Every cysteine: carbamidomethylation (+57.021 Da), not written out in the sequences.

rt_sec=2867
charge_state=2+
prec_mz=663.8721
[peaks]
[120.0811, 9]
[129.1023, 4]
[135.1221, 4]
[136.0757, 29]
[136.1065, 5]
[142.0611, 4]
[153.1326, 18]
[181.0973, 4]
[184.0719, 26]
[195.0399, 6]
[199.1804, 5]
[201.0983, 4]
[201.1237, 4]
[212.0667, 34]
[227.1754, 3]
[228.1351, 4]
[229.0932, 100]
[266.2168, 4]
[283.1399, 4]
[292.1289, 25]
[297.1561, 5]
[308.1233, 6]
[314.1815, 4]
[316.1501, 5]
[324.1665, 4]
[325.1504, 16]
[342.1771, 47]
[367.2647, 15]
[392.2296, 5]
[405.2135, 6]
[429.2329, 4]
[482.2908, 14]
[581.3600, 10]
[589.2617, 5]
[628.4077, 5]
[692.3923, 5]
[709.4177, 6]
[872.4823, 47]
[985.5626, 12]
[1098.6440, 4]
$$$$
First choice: NNLIYQVDTLK(+6.02)
Match confidence: 99%
PTMs: a heavy SILAC label on K11; Elemental formula: C53[13C]6H97N15O19; Calculated mass: 1325.7286 Da; Matched intensity: 83%; Bonds covered: 9 of 10; Species: Mus musculus; Observed mass: 1325.730 Da
Fragment annotation: 135.12: y1-H2O; 136.08: immonium Y; 136.11: y1-NH3; 153.13: y1; 199.18: int(LI-CO); 201.10: a2; 212.07: b2-NH3; 227.18: int(LI); 228.14: int(NL); 229.09: b2; 266.22: y2; 292.13: int(YQ); 314.18: a3; 316.15: int(VDT); 324.17: b3-H2O; 325.15: b3-NH3; 342.18: b3; 367.26: y3; 405.21: int(IYQ); 429.23: int(VDTL); 482.29: y4; 581.36: y5; 692.39: y6-NH3; 709.42: y6; 872.48: y7; 985.56: y8; 1098.64: y9

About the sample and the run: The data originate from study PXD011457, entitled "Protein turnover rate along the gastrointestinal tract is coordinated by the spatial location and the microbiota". The sample analysed here came from Mus musculus. Conditions of this sample: treatment: germ-free. Cleavage enzyme: trypsin. Which fragmentation method? HCD.